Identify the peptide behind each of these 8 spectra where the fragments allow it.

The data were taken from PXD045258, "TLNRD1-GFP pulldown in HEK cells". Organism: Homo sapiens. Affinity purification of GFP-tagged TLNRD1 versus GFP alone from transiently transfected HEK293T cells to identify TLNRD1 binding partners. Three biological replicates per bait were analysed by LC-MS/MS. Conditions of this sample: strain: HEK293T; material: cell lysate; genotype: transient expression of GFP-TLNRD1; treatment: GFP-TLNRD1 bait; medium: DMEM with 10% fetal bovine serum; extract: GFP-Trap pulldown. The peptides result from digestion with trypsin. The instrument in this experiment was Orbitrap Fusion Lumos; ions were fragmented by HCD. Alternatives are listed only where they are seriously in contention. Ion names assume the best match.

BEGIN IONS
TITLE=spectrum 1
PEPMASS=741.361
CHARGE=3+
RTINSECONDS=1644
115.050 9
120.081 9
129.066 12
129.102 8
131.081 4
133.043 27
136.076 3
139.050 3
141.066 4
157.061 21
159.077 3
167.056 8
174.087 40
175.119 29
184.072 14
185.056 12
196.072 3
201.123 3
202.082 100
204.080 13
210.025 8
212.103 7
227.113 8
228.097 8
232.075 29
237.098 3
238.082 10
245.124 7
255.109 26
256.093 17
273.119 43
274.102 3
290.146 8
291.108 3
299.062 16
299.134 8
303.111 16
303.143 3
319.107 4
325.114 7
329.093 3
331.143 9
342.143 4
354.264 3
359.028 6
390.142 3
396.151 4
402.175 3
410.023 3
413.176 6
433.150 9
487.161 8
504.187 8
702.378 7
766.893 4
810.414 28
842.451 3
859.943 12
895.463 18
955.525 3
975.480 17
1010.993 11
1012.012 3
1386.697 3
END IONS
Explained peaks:
- y1, 175.12
- y12^2+, 702.38
- y13^2+, 766.89
- y14^2+, 810.41
- y15^2+, 859.94
- y16^2+, 895.46
- y17^2+, 975.48
- y18^2+, 1010.99
- b2, 202.08
- b3, 273.12
- b4, 433.15
- b5, 504.19
- y7-NH3, 842.45
- y8-NH3, 955.53
- b2-H2O, 184.07
- b2-NH3, 185.06
- b3-H2O, 255.11
- b3-NH3, 256.09
- b5-NH3, 487.16
- a2, 174.09
- a3, 245.12
- int SA-CO, 131.08
- int SA-H2O, 141.07
- int SA, 159.08
- int LS, 201.12
- int AC(cam)-CO, 204.08
- int AC(cam), 232.08
- int SEG, 274.10
- int AC(cam)A, 303.11
- int SAC(cam), 319.11
- int C(cam)AV, 331.14
- int SAC(cam)A, 390.14
- imm. C(cam), 133.04
Top candidate: NSAC(cam)AVSEGC(cam)TLLSQALRER - 90%
Calculated mass: 2221.0580 Da | Organism: Homo sapiens

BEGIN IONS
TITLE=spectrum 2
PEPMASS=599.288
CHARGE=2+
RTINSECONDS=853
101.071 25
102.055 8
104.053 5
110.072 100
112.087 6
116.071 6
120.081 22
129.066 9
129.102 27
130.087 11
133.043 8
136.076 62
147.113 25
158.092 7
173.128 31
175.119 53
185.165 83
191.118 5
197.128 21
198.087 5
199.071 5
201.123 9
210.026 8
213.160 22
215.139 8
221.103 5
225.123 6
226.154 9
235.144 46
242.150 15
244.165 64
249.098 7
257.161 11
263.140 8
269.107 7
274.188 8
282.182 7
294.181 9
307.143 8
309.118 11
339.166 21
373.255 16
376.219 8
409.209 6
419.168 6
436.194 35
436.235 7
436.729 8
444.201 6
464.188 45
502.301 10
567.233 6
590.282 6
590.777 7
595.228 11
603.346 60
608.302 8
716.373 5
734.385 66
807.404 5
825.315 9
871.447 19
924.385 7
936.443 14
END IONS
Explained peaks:
- y1, 175.12
- y2, 274.19
- y3, 373.26
- y4, 502.30
- y5, 603.35
- y6, 734.39
- y7, 871.45
- b2, 199.07
- b4, 464.19
- b5, 595.23
- b7, 825.32
- b8, 924.39
- y1-NH3, 158.09
- y2-NH3, 257.16
- y6-H2O, 716.37
- b3-H2O, 309.12
- a4, 436.19
- a5, 567.23
- precursor-H2O^2+, 590.28
- precursor-NH3^2+, 590.78
- imm. Q, 101.07
- imm. E, 102.06
- imm. M, 104.05
- imm. H, 110.07
- imm. R-NH3, 112.09
Top candidate: (pyro)-QSQHMTEVVR - 99%
Calculated mass: 1196.5608 Da | Organism: Homo sapiens

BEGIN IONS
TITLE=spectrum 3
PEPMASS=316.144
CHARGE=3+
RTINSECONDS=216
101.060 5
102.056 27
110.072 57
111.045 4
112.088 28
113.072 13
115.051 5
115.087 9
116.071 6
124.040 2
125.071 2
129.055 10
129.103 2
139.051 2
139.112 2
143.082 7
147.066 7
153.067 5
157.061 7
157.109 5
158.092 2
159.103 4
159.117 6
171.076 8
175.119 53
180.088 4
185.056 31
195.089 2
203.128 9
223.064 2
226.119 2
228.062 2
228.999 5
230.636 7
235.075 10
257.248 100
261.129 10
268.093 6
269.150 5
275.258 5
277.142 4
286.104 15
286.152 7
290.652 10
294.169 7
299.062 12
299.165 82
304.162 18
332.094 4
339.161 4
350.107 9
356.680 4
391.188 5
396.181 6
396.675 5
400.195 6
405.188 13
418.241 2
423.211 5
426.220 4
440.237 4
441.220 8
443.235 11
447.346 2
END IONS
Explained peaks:
- y1, 175.12
- y2, 304.16
- y3^2+, 230.64
- y4^2+, 299.17
- y5^2+, 356.68
- y6^2+, 400.20
- b2, 235.08
- y1-H2O, 157.11
- y1-NH3, 158.09
- y2-H2O, 286.15
- y3-NH3, 443.24
- y4-NH3^2+, 290.65
- y6-H2O^2+, 391.19
- b2-CH4SO, 171.08
- b3-CH4SO, 286.10
- b3-H2O, 332.09
- int HRE, 423.21
- imm. E, 102.06
- imm. H, 110.07
- imm. R-NH3, 112.09
Top candidate: M(ox)SDHRER - 99%
Calculated mass: 945.4087 Da | Organism: Homo sapiens

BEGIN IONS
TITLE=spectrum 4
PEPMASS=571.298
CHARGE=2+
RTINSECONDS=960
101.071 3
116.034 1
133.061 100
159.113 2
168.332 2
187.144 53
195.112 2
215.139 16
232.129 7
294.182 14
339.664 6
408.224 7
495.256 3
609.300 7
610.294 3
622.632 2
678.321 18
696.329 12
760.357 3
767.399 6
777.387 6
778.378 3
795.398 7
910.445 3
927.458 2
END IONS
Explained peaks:
- y1, 133.06
- y2, 232.13
- y9, 927.46
- b2, 215.14
- y1-NH3, 116.03
- b3-H2O, 294.18
- a2, 187.14
- int PP, 195.11
- int PPVN, 408.22
- int PPVNS, 495.26
- int PPVNSN, 609.30
Top candidate: TLPPVNSNSVN - 90%
Calculated mass: 1140.5775 Da | Organism: Homo sapiens

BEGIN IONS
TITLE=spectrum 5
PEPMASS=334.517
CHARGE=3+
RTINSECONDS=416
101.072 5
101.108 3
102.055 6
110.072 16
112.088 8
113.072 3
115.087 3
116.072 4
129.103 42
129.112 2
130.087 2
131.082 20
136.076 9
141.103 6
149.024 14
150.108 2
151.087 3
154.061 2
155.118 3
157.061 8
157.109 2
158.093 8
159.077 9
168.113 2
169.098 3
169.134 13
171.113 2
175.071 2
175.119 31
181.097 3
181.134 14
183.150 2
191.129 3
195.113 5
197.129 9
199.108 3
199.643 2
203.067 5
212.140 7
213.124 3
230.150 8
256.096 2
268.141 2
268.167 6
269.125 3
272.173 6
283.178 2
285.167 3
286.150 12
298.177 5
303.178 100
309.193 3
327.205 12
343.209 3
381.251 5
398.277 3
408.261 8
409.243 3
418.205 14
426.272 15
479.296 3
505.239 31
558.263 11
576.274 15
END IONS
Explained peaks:
- y1, 175.12
- y2, 303.18
- y3, 418.21
- y4, 505.24
- y5, 576.27
- b2, 230.15
- b3, 327.21
- b4, 426.27
- y1-H2O, 157.11
- y1-NH3, 158.09
- y2-H2O, 285.17
- y2-NH3, 286.15
- y5-H2O, 558.26
- b2-H2O, 212.14
- b2-NH3, 213.12
- b3-H2O, 309.19
- b4-H2O, 408.26
- b4-NH3, 409.24
- b5-H2O, 479.30
- a1, 101.11
- a4, 398.28
- int AS-CO, 131.08
- int AS, 159.08
- int PV-CO, 169.13
- int VA, 171.11
- int SD-CO, 175.07
- int TP-H2O, 181.10
- int PV, 197.13
- int TP, 199.11
- int SD, 203.07
- int PVA, 268.17
- int TPV, 298.18
- imm. Q, 101.07
- imm. R-NH3, 112.09
Top candidate: KTPVASDQR - 99%
Calculated mass: 1000.5302 Da | Organism: Homo sapiens

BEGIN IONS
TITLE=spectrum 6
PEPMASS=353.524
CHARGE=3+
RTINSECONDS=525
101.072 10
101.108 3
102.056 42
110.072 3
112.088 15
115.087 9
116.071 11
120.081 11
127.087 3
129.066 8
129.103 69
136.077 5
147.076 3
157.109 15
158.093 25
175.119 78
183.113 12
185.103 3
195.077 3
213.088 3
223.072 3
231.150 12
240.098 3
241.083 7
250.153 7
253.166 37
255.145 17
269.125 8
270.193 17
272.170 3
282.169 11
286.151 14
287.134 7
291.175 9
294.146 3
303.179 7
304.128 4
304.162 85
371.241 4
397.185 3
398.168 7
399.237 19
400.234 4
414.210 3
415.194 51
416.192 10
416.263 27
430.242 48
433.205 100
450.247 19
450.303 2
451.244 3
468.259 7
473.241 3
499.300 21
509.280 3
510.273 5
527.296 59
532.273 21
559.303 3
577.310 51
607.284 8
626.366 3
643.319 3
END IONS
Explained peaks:
- y1, 175.12
- y2, 304.16
- y3, 433.21
- y4, 532.27
- y7^2+, 473.24
- b2, 270.19
- b3, 399.24
- b4, 527.30
- b5, 626.37
- y1-H2O, 157.11
- y1-NH3, 158.09
- y2-H2O, 286.15
- y2-NH3, 287.13
- y3-H2O, 415.19
- b2-NH3, 253.17
- b2-NH3^2+, 127.09
- b4-H2O, 509.28
- b4-NH3, 510.27
- b4-H2O^2+, 255.15
- a3, 371.24
- a4, 499.30
- int REQ, 414.21
- imm. Q, 101.07
- imm. E, 102.06
- imm. R-NH3, 112.09
Top candidate: LREQVEER - 99%
Calculated mass: 1057.5516 Da | Organism: Homo sapiens

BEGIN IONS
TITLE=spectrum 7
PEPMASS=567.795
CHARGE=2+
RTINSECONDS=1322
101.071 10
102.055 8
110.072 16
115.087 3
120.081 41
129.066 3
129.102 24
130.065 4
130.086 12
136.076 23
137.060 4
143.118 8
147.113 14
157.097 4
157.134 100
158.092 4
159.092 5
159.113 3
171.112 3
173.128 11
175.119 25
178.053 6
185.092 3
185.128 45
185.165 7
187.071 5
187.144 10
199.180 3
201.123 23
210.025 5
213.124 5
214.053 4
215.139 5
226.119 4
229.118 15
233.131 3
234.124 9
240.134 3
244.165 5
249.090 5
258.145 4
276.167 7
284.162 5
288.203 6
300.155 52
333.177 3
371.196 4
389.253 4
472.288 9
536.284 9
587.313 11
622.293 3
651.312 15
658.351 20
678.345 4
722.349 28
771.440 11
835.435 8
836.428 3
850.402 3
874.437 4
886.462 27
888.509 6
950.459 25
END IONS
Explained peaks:
- y1, 175.12
- y2, 276.17
- y3, 389.25
- y4, 536.28
- y5, 651.31
- y6, 722.35
- y7, 835.44
- y8, 950.46
- b2, 185.13
- b3, 300.16
- y1-NH3, 158.09
- y4-CH4SO, 472.29
- y5-CH4SO, 587.31
- y6-CH4SO, 658.35
- y7-CH4SO, 771.44
- y8-CH4SO, 886.46
- a2, 157.13
- int AD, 187.07
- int IT-CO, 187.14
- int LD-CO, 201.12
- int IT, 215.14
- int LD, 229.12
Top candidate: ALDLADM(ox)ITR - 99%
Calculated mass: 1133.5751 Da | Organism: Homo sapiens

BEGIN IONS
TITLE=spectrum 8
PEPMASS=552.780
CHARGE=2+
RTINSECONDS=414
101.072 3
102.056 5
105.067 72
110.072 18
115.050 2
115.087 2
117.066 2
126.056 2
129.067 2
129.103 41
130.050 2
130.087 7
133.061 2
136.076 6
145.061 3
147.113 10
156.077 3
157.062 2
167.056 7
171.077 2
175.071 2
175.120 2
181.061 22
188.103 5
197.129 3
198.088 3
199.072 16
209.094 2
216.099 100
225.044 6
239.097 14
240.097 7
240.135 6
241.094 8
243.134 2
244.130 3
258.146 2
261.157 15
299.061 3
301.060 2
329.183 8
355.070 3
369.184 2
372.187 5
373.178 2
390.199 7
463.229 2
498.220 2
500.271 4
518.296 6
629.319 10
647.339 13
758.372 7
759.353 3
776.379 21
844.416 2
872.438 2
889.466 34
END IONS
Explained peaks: none made
Top candidate: no reliable match